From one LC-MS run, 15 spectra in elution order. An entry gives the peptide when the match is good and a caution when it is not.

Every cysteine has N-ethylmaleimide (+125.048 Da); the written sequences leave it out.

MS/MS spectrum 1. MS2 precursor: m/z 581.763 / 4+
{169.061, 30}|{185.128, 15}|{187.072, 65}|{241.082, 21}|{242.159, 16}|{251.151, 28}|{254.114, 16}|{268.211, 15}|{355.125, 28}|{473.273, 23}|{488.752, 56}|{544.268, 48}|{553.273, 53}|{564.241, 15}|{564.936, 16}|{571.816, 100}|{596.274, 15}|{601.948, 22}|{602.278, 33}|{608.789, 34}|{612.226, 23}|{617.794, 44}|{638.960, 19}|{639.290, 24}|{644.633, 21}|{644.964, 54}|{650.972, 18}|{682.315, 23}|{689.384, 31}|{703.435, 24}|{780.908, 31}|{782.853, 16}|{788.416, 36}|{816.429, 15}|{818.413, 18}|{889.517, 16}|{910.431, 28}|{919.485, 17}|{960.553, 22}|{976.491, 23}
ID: EGGEQEKSNEQ[Deamidated]EGTEGDKIEK picked at isotope +2
Posterior probability: 0.85
Close rivals: something unlisted, probability 0.15
Bonds covered: 8 of 20
Peak identities: 689.384 -> y6; 976.491 -> y9 +GTE; 488.752 -> y9++; 553.273 -> y10++ +E; 617.794 -> y11++ +Q[Deamidated]; 682.315 -> y12++ +E; 782.853 -> y14++ +SN; 564.936 -> y15+++ +K; 187.072 -> b2 +EG; 544.268 -> y10-H2O++; 608.789 -> y11-H2O++; 169.061 -> b2-H2O; 355.125 -> b4-H2O; 612.226 -> b6-H2O

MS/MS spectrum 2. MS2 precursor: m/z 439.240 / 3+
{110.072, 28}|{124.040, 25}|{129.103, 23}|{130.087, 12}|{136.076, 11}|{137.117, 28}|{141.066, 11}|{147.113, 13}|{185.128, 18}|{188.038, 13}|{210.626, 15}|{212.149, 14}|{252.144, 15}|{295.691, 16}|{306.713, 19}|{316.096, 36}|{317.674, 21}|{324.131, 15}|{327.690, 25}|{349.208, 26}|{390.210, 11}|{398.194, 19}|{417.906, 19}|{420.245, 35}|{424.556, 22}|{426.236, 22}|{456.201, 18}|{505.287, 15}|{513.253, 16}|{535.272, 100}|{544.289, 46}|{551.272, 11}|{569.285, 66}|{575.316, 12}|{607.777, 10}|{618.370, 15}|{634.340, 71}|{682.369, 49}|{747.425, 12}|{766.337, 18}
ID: GM[Oxidation]DK[Label:13C(6)15N(2)]LIVDAHGK[Label:13C(6)15N(2)]
Posterior probability: 0.99
Bonds covered: 7 of 11
Peak identities: 212.149 -> y2 +GK[Label:13C(6)15N(2)]; 349.208 -> y3 +H; 420.245 -> y4 +A; 210.626 -> y4++; 535.272 -> y5 +D; 634.340 -> y6 +V; 317.674 -> y6++; 747.425 -> y7 +I; 456.201 -> b4; 569.285 -> b5 +L; 682.369 -> b6 +I; 137.117 -> y1-H2O; 141.066 -> b2-CH4SO; 505.287 -> b5-CH4SO; 551.272 -> b5-H2O; 618.370 -> b6-CH4SO; 417.906 -> p-CH4SO+++; 252.144 -> internal DK[Label:13C(6)15N(2)]; 324.131 -> internal DAH; 110.072 -> immonium H

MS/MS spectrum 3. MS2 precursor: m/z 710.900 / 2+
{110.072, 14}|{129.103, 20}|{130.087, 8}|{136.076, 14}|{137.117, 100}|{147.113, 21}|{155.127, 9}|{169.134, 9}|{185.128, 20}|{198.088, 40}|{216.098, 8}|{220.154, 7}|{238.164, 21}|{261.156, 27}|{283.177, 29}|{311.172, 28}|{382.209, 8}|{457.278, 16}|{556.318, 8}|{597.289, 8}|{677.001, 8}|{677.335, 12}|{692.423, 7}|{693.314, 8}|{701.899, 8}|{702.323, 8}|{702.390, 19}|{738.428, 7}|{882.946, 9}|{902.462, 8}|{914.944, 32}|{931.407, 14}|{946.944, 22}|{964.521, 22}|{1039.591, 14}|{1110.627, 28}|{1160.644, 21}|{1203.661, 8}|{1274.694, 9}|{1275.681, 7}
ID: [Delta:H(2)C(2)]-NGLATVRPEPVNK
Posterior probability: 0.85
Close rivals: something unlisted, probability 0.15
Bonds covered: 7 of 12
Peak identities: 147.113 -> y1 +K; 261.156 -> y2 +N; 457.278 -> y4 +PV; 1039.591 -> y9; 1110.627 -> y10 +A; 198.088 -> b2 +[Delta:H(2)C(2)]-NG; 311.172 -> b3 +L; 382.209 -> b4 +A; 738.428 -> b7 +TVR; 964.521 -> b9 +PE; 1160.644 -> b11 +PV; 1274.694 -> b12 +N; 129.103 -> y1-H2O; 130.087 -> y1-NH3; 283.177 -> a3; 701.899 -> p-H2O++; 702.390 -> p-NH3++; 185.128 -> internal LA

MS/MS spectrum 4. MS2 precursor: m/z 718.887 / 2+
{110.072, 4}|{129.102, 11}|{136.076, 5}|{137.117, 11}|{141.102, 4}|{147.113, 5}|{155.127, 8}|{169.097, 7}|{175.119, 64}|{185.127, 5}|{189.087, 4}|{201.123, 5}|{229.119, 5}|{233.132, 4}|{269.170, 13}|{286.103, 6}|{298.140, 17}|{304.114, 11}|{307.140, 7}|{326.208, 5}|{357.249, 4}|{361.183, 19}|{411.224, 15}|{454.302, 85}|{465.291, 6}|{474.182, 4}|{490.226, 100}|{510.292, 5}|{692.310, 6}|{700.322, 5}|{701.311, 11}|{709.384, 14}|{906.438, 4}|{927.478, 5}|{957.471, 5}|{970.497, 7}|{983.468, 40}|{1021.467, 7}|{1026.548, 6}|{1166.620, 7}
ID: [Delta:H(2)C(2)]-AAEIVKDDDPPIK
Posterior probability: 0.85
Close rivals: something unlisted, probability 0.15
Bonds covered: 7 of 12
Peak identities: 147.113 -> y1 +K; 357.249 -> y3 +PI; 454.302 -> y4 +P; 927.478 -> y8; 1026.548 -> y9 +V; 169.097 -> b2 +[Delta:H(2)C(2)]-AA; 298.140 -> b3 +E; 411.224 -> b4 +I; 510.292 -> b5 +V; 983.468 -> b9; 129.102 -> y1-H2O; 141.102 -> a2; 474.182 -> internal KDDD

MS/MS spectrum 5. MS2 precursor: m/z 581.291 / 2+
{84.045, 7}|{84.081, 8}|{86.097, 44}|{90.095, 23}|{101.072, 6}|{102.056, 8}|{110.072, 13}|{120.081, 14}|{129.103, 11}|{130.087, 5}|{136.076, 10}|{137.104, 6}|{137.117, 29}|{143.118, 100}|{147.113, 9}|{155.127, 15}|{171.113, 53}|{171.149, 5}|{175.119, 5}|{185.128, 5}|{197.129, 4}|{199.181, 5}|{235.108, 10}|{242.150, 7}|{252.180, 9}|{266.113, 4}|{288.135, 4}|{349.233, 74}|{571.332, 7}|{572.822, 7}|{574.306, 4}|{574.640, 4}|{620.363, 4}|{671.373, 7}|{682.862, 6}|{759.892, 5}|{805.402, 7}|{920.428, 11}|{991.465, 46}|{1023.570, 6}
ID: AVADDCIPPK[Label:13C(6)15N(2)]
Posterior probability: 0.99
Bonds covered: 6 of 9
Peak identities: 155.127 -> y1 +K[Label:13C(6)15N(2)]; 252.180 -> y2 +P; 349.233 -> y3 +P; 805.402 -> y6 +DCI; 920.428 -> y7 +D; 991.465 -> y8 +A; 171.113 -> b2 +AV; 242.150 -> b3 +A; 137.117 -> y1-H2O; 143.118 -> a2; 86.097 -> immonium L/I

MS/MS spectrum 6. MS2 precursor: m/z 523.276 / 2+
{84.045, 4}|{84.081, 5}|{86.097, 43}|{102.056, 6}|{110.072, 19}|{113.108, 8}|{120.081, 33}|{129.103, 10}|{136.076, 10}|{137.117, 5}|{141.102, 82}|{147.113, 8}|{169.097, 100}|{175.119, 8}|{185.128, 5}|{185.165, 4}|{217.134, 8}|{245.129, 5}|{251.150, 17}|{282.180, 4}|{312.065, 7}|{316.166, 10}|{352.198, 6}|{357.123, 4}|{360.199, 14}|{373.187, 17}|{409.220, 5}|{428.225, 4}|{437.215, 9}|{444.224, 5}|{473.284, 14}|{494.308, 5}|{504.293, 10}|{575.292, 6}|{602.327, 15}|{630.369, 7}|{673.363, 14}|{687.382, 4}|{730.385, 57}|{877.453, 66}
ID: [Delta:H(2)C(2)]-AAFGAEIGQR
Posterior probability: 0.90
Bonds covered: 7 of 9
Peak identities: 175.119 -> y1 +R; 360.199 -> y3 +GQ; 473.284 -> y4 +I; 602.327 -> y5 +E; 673.363 -> y6 +A; 730.385 -> y7 +G; 877.453 -> y8 +F; 169.097 -> b2 +[Delta:H(2)C(2)]-AA; 316.166 -> b3 +F; 373.187 -> b4 +G; 444.224 -> b5 +A; 141.102 -> a2; 84.045 -> immonium E-H2O; 86.097 -> immonium L/I; 102.056 -> immonium E; 120.081 -> immonium F

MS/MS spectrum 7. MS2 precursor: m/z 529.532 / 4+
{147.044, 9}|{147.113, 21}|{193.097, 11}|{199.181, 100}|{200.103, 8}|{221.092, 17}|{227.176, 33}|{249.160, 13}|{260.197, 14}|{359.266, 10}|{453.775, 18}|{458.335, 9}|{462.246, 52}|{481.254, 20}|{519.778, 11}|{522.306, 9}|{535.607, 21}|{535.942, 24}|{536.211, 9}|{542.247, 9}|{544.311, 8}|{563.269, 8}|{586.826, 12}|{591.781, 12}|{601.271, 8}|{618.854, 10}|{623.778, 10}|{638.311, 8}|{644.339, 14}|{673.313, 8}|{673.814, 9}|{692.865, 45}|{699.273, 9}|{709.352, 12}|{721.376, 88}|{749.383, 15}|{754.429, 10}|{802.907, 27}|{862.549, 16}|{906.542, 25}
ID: YEAKDNGVVLFKPFDDKK picked at isotope +2
Posterior probability: 0.40
Close rivals: something unlisted, probability 0.60
Peak identities: 147.113 -> y1 +K; 749.383 -> y6; 618.854 -> y10++; 802.907 -> y14-NH3++

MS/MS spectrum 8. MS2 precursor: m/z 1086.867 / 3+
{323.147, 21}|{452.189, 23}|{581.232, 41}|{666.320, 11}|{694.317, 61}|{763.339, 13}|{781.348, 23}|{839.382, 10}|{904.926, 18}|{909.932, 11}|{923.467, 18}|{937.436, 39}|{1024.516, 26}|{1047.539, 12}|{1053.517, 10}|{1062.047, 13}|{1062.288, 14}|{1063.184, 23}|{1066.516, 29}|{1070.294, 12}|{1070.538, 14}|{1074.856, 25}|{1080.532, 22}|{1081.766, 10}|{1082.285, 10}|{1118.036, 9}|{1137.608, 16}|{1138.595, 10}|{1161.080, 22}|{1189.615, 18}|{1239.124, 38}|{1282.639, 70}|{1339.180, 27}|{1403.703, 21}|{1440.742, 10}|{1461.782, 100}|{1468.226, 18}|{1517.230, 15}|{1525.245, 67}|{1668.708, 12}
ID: AHNEEISGVCFNNQKPNLLTSTSTEGTLK picked at isotope +1
Posterior probability: 0.90
Bonds covered: 12 of 28
Peak identities: 923.467 -> y9; 1024.516 -> y10 +T; 1137.608 -> y11 +L; 1461.782 -> y14 +PNL; 1161.080 -> y20++; 1239.124 -> y22++ +GV; 1282.639 -> y23++ +S; 1339.180 -> y24++ +I; 1403.703 -> y25++ +E; 1468.226 -> y26++ +E; 1525.245 -> y27++ +N; 323.147 -> b3 +AHN; 452.189 -> b4 +E; 581.232 -> b5 +E; 694.317 -> b6 +I; 781.348 -> b7 +S; 937.436 -> b9 +GV; 1668.708 -> b14; 763.339 -> b7-H2O; 666.320 -> a6; 1080.532 -> p-H2O+++

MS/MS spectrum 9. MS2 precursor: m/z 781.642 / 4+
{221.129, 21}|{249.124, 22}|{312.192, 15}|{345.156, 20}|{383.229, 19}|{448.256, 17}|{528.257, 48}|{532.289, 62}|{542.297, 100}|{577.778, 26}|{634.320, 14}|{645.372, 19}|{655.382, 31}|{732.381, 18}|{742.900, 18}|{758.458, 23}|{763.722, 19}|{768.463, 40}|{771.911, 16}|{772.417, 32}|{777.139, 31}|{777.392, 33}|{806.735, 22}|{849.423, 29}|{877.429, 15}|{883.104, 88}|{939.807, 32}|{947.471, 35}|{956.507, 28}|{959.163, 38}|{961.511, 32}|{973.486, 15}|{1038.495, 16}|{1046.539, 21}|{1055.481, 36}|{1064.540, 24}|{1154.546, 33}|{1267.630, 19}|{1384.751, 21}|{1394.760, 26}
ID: GFTGITQEYERPQMPELVVNTHGYTVR picked at isotope +1
Posterior probability: 0.90
Bonds covered: 10 of 26
Peak identities: 732.381 -> y6; 947.471 -> y8 +NT; 1046.539 -> y9 +V; 742.900 -> y13++; 763.722 -> y19+++; 806.735 -> y20+++ +E; 849.423 -> y21+++ +Q; 883.104 -> y22+++ +T; 939.807 -> y24+++ +GI; 973.486 -> y25+++ +T; 345.156 -> b4-H2O; 777.139 -> p-NH3++++; 777.392 -> p-NH3++++ 13C

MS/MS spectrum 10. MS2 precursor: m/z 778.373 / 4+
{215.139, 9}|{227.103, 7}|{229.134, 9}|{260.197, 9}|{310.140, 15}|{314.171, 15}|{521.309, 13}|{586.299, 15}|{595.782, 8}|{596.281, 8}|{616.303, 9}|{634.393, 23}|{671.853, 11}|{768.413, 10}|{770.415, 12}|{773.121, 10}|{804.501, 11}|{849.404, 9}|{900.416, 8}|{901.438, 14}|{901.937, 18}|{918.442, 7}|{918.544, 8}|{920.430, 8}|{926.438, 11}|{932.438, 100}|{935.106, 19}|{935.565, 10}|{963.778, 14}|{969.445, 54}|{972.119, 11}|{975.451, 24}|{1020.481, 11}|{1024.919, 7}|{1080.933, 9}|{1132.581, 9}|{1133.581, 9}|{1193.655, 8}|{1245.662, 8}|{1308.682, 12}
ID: AIEPELDHCNEVSTHDSSTNGLINFIK picked at isotope +2
Posterior probability: 0.85
Close rivals: something unlisted, probability 0.15
Bonds covered: 9 of 26
Peak identities: 260.197 -> y2 +IK; 521.309 -> y4 +NF; 634.393 -> y5 +I; 804.501 -> y7 +GL; 918.544 -> y8 +N; 1193.655 -> y11 +SST; 1308.682 -> y12 +D; 932.438 -> y24+++; 975.451 -> y25+++ +E; 314.171 -> b3 +AIE

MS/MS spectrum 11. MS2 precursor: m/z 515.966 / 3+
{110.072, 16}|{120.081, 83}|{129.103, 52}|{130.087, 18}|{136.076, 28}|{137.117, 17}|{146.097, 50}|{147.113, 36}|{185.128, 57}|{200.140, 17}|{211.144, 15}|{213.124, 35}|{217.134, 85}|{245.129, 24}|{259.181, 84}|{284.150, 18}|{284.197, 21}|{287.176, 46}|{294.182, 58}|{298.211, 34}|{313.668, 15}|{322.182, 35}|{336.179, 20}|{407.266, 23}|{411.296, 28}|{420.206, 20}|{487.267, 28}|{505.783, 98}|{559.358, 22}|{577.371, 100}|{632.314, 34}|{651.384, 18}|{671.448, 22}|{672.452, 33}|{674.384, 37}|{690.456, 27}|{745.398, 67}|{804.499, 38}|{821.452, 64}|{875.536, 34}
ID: [Delta:H(2)C(2)]-AFKNPSANLGLIFK
Posterior probability: 0.85
Close rivals: something unlisted, probability 0.15
Bonds covered: 9 of 13
Peak identities: 147.113 -> y1 +K; 294.182 -> y2 +F; 407.266 -> y3 +I; 577.371 -> y5 +GL; 690.456 -> y6 +L; 804.499 -> y7 +N; 875.536 -> y8 +A; 651.384 -> y12++; 245.129 -> b2 +[Delta:H(2)C(2)]-AF; 487.267 -> b4 +KN; 336.179 -> b6++ +PS; 129.103 -> y1-H2O; 130.087 -> y1-NH3; 284.150 -> b5-NH3++; 420.206 -> b8-NH3++; 217.134 -> a2; 284.197 -> internal LGL; 120.081 -> immonium F

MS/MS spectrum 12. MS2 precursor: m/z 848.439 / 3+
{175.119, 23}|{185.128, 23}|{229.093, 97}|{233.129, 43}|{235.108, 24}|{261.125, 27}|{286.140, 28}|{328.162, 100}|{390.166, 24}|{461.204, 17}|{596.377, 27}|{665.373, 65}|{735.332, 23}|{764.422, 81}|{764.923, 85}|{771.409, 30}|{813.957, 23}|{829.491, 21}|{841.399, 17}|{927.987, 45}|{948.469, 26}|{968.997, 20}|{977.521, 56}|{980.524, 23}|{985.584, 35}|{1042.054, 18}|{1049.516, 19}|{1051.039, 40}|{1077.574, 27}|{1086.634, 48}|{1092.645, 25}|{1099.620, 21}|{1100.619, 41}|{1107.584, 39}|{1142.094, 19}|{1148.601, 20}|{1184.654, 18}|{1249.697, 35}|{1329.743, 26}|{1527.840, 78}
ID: NNVLM[Oxidation]VCVPTPEDSKATSLLLR picked at isotope +2
Posterior probability: 0.90
Bonds covered: 9 of 21
Peak identities: 175.119 -> y1 +R; 1329.743 -> y12; 665.373 -> y12++; 1527.840 -> y14 +PT; 764.422 -> y14++; 813.957 -> y15++ +V; 927.987 -> y16++ +C; 977.521 -> y17++ +V; 1051.039 -> y18++ +M[Oxidation]; 1107.584 -> y19++ +L; 229.093 -> b2 +NN; 328.162 -> b3 +V; 1148.601 -> y20-NH3++; 261.125 -> internal LM[Oxidation]; 764.923 -> y14++ 13C

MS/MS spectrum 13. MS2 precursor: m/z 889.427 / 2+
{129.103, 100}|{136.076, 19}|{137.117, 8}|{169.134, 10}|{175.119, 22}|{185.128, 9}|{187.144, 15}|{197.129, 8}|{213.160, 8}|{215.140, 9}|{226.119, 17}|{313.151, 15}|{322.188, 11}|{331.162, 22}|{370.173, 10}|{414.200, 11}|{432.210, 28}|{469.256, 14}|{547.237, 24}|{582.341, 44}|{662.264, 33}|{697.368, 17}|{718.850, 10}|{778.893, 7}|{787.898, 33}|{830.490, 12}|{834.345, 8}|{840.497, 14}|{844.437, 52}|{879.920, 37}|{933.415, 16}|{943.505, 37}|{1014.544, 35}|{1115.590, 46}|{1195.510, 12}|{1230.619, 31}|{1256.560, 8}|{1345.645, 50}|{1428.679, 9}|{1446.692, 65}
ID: SDKTDDTAVFDLFFR picked at isotope +1
Posterior probability: 0.99
Bonds covered: 13 of 14
Peak identities: 175.119 -> y1 +R; 322.188 -> y2 +F; 469.256 -> y3 +F; 582.341 -> y4 +L; 697.368 -> y5 +D; 844.437 -> y6 +F; 943.505 -> y7 +V; 1014.544 -> y8 +A; 1115.590 -> y9 +T; 1230.619 -> y10 +D; 1345.645 -> y11 +D; 1446.692 -> y12 +T; 787.898 -> y13++ +K; 331.162 -> b3 +SDK; 432.210 -> b4 +T; 547.237 -> b5 +D; 662.264 -> b6 +D; 834.345 -> b8 +TA; 933.415 -> b9 +V; 1195.510 -> b11 +FD; 1428.679 -> y12-H2O; 778.893 -> y13-H2O++; 313.151 -> b3-H2O; 414.200 -> b4-H2O; 879.920 -> p-H2O++

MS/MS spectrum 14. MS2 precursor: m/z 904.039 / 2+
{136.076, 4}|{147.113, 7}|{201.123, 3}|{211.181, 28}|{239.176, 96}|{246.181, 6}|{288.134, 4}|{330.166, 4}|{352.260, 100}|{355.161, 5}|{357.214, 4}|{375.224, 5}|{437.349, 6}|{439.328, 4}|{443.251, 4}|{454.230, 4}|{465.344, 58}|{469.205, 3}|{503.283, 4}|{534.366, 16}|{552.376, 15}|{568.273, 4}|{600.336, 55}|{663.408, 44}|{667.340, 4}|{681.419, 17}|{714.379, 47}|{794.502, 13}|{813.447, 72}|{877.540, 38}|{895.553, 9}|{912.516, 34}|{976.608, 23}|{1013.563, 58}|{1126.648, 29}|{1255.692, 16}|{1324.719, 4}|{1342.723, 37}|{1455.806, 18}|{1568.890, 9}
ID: [Delta:H(2)C(2)]-VLIISELTVVNPGAEVK
Posterior probability: 0.90
Bonds covered: 14 of 16
Peak identities: 147.113 -> y1 +K; 246.181 -> y2 +V; 375.224 -> y3 +E; 503.283 -> y5 +GA; 600.336 -> y6 +P; 714.379 -> y7 +N; 813.447 -> y8 +V; 912.516 -> y9 +V; 1013.563 -> y10 +T; 1126.648 -> y11 +L; 1255.692 -> y12 +E; 1342.723 -> y13 +S; 1455.806 -> y14 +I; 1568.890 -> y15 +I; 239.176 -> b2 +[Delta:H(2)C(2)]-VL; 352.260 -> b3 +I; 465.344 -> b4 +I; 552.376 -> b5 +S; 681.419 -> b6 +E; 794.502 -> b7 +L; 895.553 -> b8 +T; 357.214 -> y3-H2O; 1324.719 -> y13-H2O; 534.366 -> b5-H2O; 663.408 -> b6-H2O; 877.540 -> b8-H2O; 976.608 -> b9-H2O; 211.181 -> a2; 437.349 -> a4; 201.123 -> internal IS; 330.166 -> internal ISE; 355.161 -> internal PGAE; 443.251 -> internal IISE; 454.230 -> internal PGAEV

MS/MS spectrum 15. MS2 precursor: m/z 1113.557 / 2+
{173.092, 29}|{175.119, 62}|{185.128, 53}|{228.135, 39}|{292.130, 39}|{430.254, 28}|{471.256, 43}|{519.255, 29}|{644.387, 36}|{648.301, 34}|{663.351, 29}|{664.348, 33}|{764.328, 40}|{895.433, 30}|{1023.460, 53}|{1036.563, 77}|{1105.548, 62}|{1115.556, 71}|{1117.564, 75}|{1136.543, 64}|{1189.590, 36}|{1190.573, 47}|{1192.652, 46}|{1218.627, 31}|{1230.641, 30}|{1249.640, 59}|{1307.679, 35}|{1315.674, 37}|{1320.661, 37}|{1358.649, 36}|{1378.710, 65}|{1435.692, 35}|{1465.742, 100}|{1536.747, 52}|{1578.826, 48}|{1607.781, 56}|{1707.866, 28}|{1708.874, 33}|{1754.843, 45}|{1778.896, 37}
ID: TVGNVFATDAILATIM[Oxidation]CSTR picked at isotope +1
Posterior probability: 0.90
Bonds covered: 9 of 19
Peak identities: 175.119 -> y1 +R; 1023.460 -> y8; 1136.543 -> y9 +L; 1249.640 -> y10 +I; 1320.661 -> y11 +A; 1435.692 -> y12 +D; 1536.747 -> y13 +T; 1607.781 -> y14 +A; 1754.843 -> y15 +F; 471.256 -> b5

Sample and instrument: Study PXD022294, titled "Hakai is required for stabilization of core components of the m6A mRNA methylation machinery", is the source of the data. The sample was taken from Drosophila melanogaster. The sample: strain: S2R+; material: cells; silac mix: Hakai knockdown (heavy) vs lacZ control knockdown (light), forward. Protein cleavage by trypsin. Setup: Q Exactive Plus, HCD.